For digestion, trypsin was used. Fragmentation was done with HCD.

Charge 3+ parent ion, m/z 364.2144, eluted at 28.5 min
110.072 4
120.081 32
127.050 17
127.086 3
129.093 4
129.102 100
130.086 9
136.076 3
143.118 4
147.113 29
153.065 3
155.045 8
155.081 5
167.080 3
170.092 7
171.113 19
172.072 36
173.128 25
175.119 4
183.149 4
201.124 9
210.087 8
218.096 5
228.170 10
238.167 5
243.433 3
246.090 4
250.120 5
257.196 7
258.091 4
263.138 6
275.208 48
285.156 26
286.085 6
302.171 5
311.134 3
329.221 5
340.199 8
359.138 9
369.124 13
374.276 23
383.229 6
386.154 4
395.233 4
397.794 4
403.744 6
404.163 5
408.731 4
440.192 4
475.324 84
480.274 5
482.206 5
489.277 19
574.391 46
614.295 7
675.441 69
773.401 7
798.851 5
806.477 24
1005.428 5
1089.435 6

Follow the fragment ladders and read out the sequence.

The uncharged mass of the precursor at m/z 364.2144 (3+) is 1089.621 Da.

Start at 19.018 (water plus a proton) and follow the y series from the C-terminus:
y1 147.113: +128.095 = K
y2 275.208: +128.095 = K
y3 374.276: +99.068 = V
y4 475.324: +101.048 = T
y5 574.391: +99.067 = V
y6 675.441: +101.050 = T
y7 806.477: +131.036 = M
Remainder from the last y ion to MH+: 284.15 = a gap, perhaps Q + R

b ions: N-terminus first, starting mass one proton (1.007):
b2 171.113: +170.106 = a gap, perhaps A + V, or G + L/I
b3 285.156: +114.043 = N

Sequence with mass gaps: <170.106>NMTVTVKK.

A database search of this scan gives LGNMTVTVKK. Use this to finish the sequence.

170.106: LG, 170.106 by calculation
Peptide mass: 1089.622 Da (calculated).

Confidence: very strong, 99%
Explained peaks: 129.102 y1-H2O, 475.324 y4, 675.441 y6, 275.208 y2, 574.391 y5, 172.072 internal GN, 147.113 y1, 285.156 b3, 173.128 internal TV-CO, 806.477 y7, 374.276 y3, 489.277 y9(2+), 171.113 b2, 228.170 internal VK, 201.124 internal TV, 130.086 y1-NH3, 257.196 y2-H2O, 403.744 y7(2+), 238.167 y4(2+), 302.171 internal TVT, 480.274 y9-H2O(2+), 404.163 internal GNMT, 218.096 internal NM-CO, 329.221 y6-H2O(2+), 143.118 a2, 246.090 internal NM, 395.233 y7-NH3(2+)